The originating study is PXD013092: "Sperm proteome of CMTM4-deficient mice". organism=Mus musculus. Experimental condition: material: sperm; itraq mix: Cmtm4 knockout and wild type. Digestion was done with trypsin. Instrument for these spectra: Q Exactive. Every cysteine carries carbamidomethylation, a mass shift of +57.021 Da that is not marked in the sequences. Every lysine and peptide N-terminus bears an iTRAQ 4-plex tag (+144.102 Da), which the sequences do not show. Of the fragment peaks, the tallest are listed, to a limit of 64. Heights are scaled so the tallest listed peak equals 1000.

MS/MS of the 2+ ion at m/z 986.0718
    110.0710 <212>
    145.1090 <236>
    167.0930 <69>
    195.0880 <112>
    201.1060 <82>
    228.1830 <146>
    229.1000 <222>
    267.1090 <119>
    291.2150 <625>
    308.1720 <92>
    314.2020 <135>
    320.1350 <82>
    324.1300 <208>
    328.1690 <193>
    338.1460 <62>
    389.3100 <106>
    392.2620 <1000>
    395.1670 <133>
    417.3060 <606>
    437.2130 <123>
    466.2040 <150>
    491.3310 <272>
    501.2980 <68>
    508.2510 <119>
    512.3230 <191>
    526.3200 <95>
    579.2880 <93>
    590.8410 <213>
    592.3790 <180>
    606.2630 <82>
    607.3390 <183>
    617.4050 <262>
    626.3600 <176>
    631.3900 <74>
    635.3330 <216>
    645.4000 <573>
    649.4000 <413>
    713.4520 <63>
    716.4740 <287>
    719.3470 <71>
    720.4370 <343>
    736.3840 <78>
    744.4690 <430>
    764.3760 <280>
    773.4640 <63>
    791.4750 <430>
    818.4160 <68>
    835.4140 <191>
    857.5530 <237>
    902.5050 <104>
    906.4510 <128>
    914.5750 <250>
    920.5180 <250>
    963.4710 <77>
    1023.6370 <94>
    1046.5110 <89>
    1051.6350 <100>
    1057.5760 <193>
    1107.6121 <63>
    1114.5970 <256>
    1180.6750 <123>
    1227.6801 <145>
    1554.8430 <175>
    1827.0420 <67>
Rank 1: KPMVLGHEAAGTVTK
Match confidence: 99%
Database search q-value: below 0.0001 | Protein's organism: Mus musculus | Residues the ladder does not order: P2-M3
Marked peaks: 110.0710 is immonium H, 145.1090 is intact tag, 167.0930 is int GH-CO, 195.0880 is int GH, 201.1060 is int PM-CO, 229.1000 is int PM, 267.1090 is int HE, 291.2150 is y1, 308.1720 is int LGH, 320.1350 is int HEA-H2O, 324.1300 is int GHE, 328.1690 is int PMV, 338.1460 is int HEA, 389.3100 is a1, 392.2620 is y2, 395.1670 is int GHEA, 417.3060 is b1, 437.2130 is int LGHE, 491.3310 is y3, 526.3200 is b7++, 590.8410 is b8++, 592.3790 is y4, 617.4050 is a3, 626.3600 is b9++, 631.3900 is y5-H2O, 635.3330 is int PMVLGH, 645.4000 is b3, 649.4000 is y5, 716.4740 is a4, 720.4370 is y6, 744.4690 is b4, 773.4640 is y7-H2O, 791.4750 is y7, 857.5530 is b5, 902.5050 is y8-H2O, 914.5750 is b6, 920.5180 is y8, 1023.6370 is a7, 1051.6350 is b7, 1057.5760 is y9, 1114.5970 is y10, 1180.6750 is b8, 1227.6801 is y11, 1554.8430 is y14